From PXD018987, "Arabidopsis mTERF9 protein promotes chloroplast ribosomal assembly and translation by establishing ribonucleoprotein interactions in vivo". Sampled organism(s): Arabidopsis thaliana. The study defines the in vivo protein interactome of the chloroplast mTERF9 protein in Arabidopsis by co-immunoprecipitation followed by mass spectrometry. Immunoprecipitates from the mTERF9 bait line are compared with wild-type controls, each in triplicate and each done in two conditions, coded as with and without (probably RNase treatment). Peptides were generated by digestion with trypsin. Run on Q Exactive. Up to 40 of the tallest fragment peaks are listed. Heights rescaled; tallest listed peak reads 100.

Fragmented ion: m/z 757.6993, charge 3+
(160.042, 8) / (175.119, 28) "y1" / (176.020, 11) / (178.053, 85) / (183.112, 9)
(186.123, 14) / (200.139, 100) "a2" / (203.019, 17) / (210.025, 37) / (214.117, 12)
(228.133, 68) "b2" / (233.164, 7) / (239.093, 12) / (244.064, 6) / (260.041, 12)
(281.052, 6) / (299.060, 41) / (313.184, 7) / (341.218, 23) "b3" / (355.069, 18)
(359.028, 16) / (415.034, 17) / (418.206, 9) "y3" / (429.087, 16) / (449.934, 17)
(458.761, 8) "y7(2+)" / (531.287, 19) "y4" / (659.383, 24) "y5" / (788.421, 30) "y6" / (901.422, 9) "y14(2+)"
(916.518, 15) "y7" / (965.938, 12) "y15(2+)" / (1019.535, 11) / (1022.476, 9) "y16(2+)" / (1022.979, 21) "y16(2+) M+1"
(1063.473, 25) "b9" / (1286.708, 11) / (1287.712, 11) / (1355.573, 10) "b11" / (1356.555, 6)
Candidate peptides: {"NLIEQAEQDYEKEKLNER with a sodium ion in place of a proton (+21.982 Da); the site is not settled": 0.90}
Precursor neutral mass: 2270.076 Da